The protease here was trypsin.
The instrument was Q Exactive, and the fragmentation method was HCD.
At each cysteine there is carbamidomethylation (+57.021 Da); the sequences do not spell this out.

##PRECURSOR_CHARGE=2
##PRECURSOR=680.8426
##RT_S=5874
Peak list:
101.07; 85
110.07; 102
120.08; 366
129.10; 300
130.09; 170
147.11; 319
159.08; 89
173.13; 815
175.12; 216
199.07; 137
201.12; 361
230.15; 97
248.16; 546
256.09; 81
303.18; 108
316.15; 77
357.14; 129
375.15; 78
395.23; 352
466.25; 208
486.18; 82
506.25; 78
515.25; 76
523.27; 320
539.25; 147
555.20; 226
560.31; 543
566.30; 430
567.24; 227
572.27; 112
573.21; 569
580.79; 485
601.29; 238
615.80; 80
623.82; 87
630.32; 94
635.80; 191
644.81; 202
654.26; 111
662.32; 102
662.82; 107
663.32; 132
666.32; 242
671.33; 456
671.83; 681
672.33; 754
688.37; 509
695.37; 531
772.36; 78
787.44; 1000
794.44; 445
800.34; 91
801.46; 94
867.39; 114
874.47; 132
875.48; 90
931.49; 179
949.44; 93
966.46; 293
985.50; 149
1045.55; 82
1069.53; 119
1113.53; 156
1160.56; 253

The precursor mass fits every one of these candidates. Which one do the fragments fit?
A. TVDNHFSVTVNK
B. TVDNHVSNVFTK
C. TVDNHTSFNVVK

(B)
b and y ions matched to peaks: 12 for A, 18 for B and 12 for C.

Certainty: very strong, 99%
Explained peaks:
147.11: y1
248.16: y2
395.23: y3
695.37: y6
794.44: y7
931.49: y8
466.25: y8^2
523.27: y9^2
1160.56: y10
580.79: y10^2
630.32: y11^2
201.12: b2
316.15: b3
567.24: b5
666.32: b6
867.39: b8
966.46: b9
1113.53: b10
129.10: y1-H2O
130.09: y1-NH3
230.15: y2-H2O
572.27: y10-NH3^2
949.44: b9-NH3
173.13: a2
539.25: a5
671.83: prec-H2O^2
672.33: prec-NH3^2
110.07: imm(H)
120.08: imm(F)